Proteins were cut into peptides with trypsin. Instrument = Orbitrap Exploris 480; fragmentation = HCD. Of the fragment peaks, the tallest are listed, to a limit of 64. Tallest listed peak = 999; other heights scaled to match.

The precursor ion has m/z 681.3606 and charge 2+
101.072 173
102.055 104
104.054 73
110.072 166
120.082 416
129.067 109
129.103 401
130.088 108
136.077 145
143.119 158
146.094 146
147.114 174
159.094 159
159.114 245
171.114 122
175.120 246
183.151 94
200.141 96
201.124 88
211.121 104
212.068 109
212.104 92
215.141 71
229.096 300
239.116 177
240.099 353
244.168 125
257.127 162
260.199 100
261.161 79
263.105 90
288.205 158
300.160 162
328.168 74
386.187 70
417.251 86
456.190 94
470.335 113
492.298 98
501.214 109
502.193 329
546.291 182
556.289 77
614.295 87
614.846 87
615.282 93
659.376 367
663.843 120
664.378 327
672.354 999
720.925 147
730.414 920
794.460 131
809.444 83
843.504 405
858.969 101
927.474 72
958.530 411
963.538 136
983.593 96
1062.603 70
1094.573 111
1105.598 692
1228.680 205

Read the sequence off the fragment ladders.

Neutral precursor mass: 1360.707 Da, from m/z 681.3606 at charge 2+.

Starting from water plus a proton (19.018), the y series reads from the C-terminus:
y1 175.120: +156.102 = R
y2 288.205: +113.085 = L/I
y3 417.251: +129.046 = E
y4 546.291: +129.040 = E
y5 659.376: +113.085 = L/I
y6 730.414: +71.038 = A
y7 843.504: +113.090 = L/I
y8 958.530: +115.026 = D
y9 1105.598: +147.068 = F
The whole peptide (MH+) lies 256.12 above the last y ion, matching perhaps Q + Q

These singly charged ions give only part of the sequence: [256.12]FDLALEELR. L stands for leucine or isoleucine, which have the same mass.

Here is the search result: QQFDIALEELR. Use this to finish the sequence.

- QQ: calculated 256.117, observed 256.12
Calculated mass 1360.699 Da; observed 1360.707 Da.

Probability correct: 0.99
Interpreted peaks: 101.072 [a1]; 102.055 [E immonium]; 120.082 [F immonium]; 175.120 [y1]; 239.116 [b2-18]; 240.099 [b2-17]; 257.127 [b2]; 263.105 [int FD]; 288.205 [y2]; 300.160 [int DIA]; 386.187 [b3-18]; 417.251 [y3]; 501.214 [b4-18]; 502.193 [b4-17]; 546.291 [y4]; 614.295 [b5-18]; 615.282 [b5-17]; 659.376 [y5]; 672.354 [precursor-18^2]; 730.414 [y6]; 843.504 [y7]; 927.474 [b8-18]; 958.530 [y8]; 1105.598 [y9]